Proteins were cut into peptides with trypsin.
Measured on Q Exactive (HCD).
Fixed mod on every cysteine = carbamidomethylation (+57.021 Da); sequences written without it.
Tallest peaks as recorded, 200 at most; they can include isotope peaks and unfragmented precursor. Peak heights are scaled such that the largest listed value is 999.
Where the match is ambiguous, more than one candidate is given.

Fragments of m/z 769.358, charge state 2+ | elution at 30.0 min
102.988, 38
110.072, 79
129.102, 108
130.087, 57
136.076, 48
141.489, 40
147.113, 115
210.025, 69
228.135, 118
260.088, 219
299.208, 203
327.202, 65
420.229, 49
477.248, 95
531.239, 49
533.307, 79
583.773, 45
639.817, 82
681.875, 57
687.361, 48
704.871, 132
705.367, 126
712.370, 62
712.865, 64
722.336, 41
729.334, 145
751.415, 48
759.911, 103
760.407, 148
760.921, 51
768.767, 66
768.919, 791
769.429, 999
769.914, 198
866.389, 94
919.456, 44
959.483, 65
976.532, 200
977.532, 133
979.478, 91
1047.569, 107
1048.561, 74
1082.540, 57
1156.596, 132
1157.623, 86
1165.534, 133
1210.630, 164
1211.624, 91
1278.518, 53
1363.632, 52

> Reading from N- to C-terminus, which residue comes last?
Lysine [K].

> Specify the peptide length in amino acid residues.
It contains 14 residues.

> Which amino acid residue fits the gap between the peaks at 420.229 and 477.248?
With a residue mass of 57.021, glycine (G) matches the gap of 57.019.

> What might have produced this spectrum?
#1 SGDIGELHHDGCIK, probability 0.99

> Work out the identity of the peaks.
147.113 -> y1 +K, 420.229 -> y3 +CI, 477.248 -> y4 +G, 729.334 -> y6 +HD, 866.389 -> y7 +H, 979.478 -> y8 +L, 1165.534 -> y10 +GE, 639.817 -> y11++ +I, 260.088 -> b3 +SGD, 531.239 -> b10++, 1278.518 -> b12 +GC, 129.102 -> y1-H2O, 130.087 -> y1-NH3, 110.072 -> imm. H

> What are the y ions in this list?
y1, y3, y4, y6, y7, y8, y10 and y11.

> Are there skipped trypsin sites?
None.

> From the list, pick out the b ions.
b3, b10 and b12.

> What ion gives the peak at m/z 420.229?
That's y3 at m/z 420.229, in other words the last 3 residues (CIK), charge 1+.